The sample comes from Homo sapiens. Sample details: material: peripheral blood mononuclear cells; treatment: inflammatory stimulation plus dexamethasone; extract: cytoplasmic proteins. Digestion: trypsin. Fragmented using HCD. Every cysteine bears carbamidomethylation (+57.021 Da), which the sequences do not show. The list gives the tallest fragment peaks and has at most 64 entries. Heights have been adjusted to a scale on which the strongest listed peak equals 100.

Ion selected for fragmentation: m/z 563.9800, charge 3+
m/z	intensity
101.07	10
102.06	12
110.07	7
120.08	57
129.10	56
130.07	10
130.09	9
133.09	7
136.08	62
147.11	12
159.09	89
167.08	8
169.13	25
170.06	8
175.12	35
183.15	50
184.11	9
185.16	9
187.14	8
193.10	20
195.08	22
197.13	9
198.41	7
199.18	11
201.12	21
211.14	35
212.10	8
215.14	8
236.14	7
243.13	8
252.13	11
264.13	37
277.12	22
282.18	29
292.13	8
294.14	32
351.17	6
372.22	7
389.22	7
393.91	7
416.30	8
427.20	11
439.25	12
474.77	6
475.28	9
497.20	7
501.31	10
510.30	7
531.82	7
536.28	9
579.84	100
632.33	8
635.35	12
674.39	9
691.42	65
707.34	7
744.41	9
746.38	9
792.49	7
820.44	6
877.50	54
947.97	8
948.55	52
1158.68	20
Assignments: 147.11 (y1), 416.30 (y3), 282.18 (y4^2), 691.42 (y5), 877.50 (y6), 439.25 (y6^2), 948.55 (y7), 474.77 (y7^2), 1158.68 (y9), 579.84 (y9^2), 212.10 (b2), 129.10 (y1-H2O), 130.09 (y1-NH3), 674.39 (y5-NH3), 195.08 (b2-NH3), 294.14 (b3-NH3), 351.17 (b4-NH3), 184.11 (a2), 169.13 (internal PV-CO), 183.15 (internal PL-CO), 197.13 (internal PV), 211.14 (internal PL), 389.22 (internal QFL), 101.07 (imm(Q)), 120.08 (imm(F)), 136.08 (imm(Y)), 159.09 (imm(W)), 475.28 (y7^2 13C)
Sequences that fit:
* NPVGYPLAWQFLRK isolated at M+1 - strong, 90%
PTMs: none
Calculated mass: 1687.9198 Da
Explained intensity: 69%
Source protein: Endoplasmic reticulum aminopeptidase 1 (ERAP1, Q9NZ08)
Species: Homo sapiens
Precursor neutral mass: 1688.918 Da (M+1 peak)
Order not fixed by the main ion series: N1-P2, V3-Y5, P6-L7, L12-R13